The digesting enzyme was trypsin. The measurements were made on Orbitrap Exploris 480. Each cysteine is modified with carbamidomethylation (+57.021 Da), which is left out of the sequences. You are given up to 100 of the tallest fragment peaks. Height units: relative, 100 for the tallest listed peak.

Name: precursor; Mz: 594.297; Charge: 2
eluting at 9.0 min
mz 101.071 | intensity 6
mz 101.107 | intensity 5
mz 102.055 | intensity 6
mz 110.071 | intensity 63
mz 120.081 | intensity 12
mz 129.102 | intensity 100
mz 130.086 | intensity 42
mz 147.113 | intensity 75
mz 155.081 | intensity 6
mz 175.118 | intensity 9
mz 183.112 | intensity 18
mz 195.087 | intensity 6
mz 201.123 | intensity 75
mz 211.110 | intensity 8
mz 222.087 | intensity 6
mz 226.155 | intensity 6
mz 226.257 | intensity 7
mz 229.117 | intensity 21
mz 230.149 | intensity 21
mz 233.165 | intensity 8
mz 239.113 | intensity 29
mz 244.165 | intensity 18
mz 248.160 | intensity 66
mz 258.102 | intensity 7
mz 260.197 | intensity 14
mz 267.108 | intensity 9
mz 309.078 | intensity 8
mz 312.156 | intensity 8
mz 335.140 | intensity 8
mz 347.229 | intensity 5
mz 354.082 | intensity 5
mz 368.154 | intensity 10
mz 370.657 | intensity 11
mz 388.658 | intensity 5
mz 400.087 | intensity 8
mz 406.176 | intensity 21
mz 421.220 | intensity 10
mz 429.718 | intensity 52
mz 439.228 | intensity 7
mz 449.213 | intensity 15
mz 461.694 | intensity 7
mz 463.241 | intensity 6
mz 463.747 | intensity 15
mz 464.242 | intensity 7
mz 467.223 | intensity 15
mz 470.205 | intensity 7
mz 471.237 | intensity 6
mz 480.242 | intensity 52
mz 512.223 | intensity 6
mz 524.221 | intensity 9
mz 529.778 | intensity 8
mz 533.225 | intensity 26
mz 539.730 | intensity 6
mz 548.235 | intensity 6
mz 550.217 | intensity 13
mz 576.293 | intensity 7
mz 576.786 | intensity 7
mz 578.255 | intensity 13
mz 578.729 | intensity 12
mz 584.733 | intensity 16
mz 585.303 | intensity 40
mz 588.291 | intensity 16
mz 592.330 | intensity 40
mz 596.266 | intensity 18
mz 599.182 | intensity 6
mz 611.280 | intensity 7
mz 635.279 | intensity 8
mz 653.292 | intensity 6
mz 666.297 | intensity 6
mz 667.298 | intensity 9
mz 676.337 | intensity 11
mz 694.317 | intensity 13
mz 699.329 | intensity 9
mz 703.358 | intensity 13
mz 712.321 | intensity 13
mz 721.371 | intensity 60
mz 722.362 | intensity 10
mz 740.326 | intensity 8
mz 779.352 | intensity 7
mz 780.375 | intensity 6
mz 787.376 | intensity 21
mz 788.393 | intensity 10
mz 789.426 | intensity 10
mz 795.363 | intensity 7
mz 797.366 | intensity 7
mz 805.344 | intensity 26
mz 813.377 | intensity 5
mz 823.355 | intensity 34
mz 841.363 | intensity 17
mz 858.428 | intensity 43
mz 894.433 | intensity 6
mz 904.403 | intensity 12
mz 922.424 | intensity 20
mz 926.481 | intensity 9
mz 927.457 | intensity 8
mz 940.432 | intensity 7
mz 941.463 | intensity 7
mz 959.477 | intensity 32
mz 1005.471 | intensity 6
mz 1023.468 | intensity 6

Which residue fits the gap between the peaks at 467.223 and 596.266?
Delta = 129.043; match: glutamate (E) (residue mass 129.043).

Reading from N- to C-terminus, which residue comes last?
Lysine, K.

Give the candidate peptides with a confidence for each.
{"EVTHEGSTVTK": "near certain, 99%"}

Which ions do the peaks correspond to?
y1 +K 147.113, y2 +T 248.160, y3 +V 347.229, y6 +GST 592.330, y7 +E 721.371, y8 +H 858.428, y8^2 429.718, y9 +T 959.477, y9^2 480.242, y10^2 +V 529.778, b2 +EV 229.117, b4 +TH 467.223, b5 +E 596.266, b6 +G 653.292, b7 +S 740.326, b8 +T 841.363, b9 +V 940.432, y1-H2O 129.102, y1-NH3 130.086, y2-H2O 230.149, y7-H2O 703.358, y9-H2O 941.463, y9-H2O^2 471.237, b2-H2O 211.110, b3-H2O 312.156, b4-H2O 449.213, b5-H2O 578.255, b6-H2O 635.279, b8-H2O 823.355, b9-H2O 922.424, b10-H2O 1023.468, a1 102.055, a2 201.123, a4 439.228, a7 712.321, a8 813.377, internal-TH 239.113, internal-HE 267.108, internal-THE 368.154, K immonium 101.107, H immonium 110.071

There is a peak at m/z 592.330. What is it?
That's y6 at m/z 592.330, in other words the last 6 residues (GSTVTK), charge 1+.

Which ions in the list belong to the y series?
y1, y2, y3, y6, y7, y8, y9 and y10.

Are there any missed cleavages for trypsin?
Missed cleavages: none.

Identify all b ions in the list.
b2, b4, b5, b6, b7, b8 and b9.